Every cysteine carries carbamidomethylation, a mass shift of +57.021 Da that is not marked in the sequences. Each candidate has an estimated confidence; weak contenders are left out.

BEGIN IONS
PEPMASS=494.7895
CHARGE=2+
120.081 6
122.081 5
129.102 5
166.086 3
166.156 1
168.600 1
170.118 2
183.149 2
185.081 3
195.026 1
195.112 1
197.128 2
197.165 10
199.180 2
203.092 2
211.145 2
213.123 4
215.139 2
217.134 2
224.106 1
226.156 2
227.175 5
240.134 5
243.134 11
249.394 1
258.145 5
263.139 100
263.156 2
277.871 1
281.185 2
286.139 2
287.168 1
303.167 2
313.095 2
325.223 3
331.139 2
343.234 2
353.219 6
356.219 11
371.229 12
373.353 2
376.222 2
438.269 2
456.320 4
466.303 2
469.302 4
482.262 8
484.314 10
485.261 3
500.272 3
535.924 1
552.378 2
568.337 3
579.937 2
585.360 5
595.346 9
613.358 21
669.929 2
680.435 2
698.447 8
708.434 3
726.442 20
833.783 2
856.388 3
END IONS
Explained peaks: 166.086 [y1 +F], 263.139 [y2 +P], 376.222 [y3 +L], 258.145 [b2 +KE], 371.229 [b3 +L], 484.314 [b4 +L], 613.358 [b5 +E], 726.442 [b6 +L], 240.134 [b2-H2O], 353.219 [b3-H2O], 466.303 [b4-H2O], 595.346 [b5-H2O], 708.434 [b6-H2O], 343.234 [a3], 456.320 [a4], 585.360 [a5], 698.447 [a6], 183.149 [int. LP-CO], 199.180 [int. LL-CO], 211.145 [int. LP], 215.139 [int. EL-CO], 227.175 [int. LL], 243.134 [int. EL], 356.219 [int. ELL], 469.302 [int. LLEL], 485.261 [int. ELLE], 120.081 [F immonium]
Putative peptide: KELLELPF, confident, 99%
Formula: C48H77N9O13
Calculated monoisotopic mass: 987.5641 Da
Mass error: +0.4 ppm
Bonds covered: 6 of 7
Observed mass: 987.564 Da
Order not fixed by the main ion series: K1-E2

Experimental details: Sample species: Caenorhabditis elegans. Sample conditions: strain: syp-4::ha(ie29); gfp::cosa-1(meIs8); genotype: HA-tagged SYP-4, GFP-tagged COSA-1; material: meiotic nuclei from germline; time: young adult (48 hours after L1); medium: peptone-enriched nematode growth medium with E. coli OP50; treatment: bait: anti-HA antibody (SYP-4::HA); extract: anti-HA immunoprecipitation, in-gel digestion. Digestion protease: chymotrypsin.